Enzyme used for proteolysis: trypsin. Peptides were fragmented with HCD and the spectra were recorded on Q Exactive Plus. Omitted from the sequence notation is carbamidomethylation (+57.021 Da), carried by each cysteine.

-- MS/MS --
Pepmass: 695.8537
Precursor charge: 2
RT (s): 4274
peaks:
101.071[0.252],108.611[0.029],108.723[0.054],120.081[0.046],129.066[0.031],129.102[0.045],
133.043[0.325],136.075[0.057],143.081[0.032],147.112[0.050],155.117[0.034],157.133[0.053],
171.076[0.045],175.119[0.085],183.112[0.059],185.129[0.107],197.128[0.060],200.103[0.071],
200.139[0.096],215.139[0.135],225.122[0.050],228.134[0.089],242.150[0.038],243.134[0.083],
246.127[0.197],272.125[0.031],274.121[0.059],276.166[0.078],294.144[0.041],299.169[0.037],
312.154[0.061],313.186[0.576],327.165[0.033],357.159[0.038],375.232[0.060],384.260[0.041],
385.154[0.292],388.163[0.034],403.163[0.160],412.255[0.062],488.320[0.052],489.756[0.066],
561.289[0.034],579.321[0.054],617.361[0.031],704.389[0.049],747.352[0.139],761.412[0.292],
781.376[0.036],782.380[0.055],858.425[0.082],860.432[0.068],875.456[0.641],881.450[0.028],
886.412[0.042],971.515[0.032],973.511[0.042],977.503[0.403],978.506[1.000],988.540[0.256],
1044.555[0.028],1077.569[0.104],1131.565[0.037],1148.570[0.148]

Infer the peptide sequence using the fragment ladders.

The precursor, m/z 695.8537 with charge state 2+, has neutral mass 1389.693 Da.

y series, reading in from the C-terminus, initial value water plus a proton (19.018):
y1 175.119: +156.101 = R
y2 276.166: +101.047 = T
y3 375.232: +99.066 = V
y4 488.320: +113.088 = L/I
y5 617.361: +129.041 = E
y6 704.389: +87.028 = S
y7 761.412: +57.023 = G
y8 875.456: +114.044 = N
y9 988.540: +113.084 = L/I
y10 1148.570: +160.030 = C(+57.02)
Subtract the last y ion from the whole peptide (MH+): 242.13 = maybe E + L/I, or K + N; order not shown

The b ions, taken from the N-terminus, build up from a proton (1.007):
b2 243.134: +242.127 = maybe E + L/I, or K + N; order not shown
b3 403.163: +160.029 = C(+57.02)

These singly charged ions give only part of the sequence: (242.127 Da)CLNGSELVTR. Read L as L or I.

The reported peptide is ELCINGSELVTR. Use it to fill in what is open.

242.127: EL, 242.127 by calculation
The whole peptide comes to 1389.692 Da, against 1389.693 measured.

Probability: 99%
Fragment matches:
y1 +R: 175.119
y2 +T: 276.166
y3 +V: 375.232
y4 +L: 488.320
y5 +E: 617.361
y6 +S: 704.389
y7 +G: 761.412
y8 +N: 875.456
y9 +I: 988.540
y10 +C: 1148.570
b2 +EL: 243.134
b3 +C: 403.163
y8-NH3: 858.425
y9-NH3: 971.515
b2-H2O: 225.122
b3-H2O: 385.154
a2: 215.139
internal-CIN: 388.163
imm(C(cam)): 133.043
Apparently also in the isolation window: IAQVPVSDAYLGR/2 at m/z 694.88, with b2 185.129, b3 313.186, b4 412.255, y5 579.321, y7 781.376, y9 977.503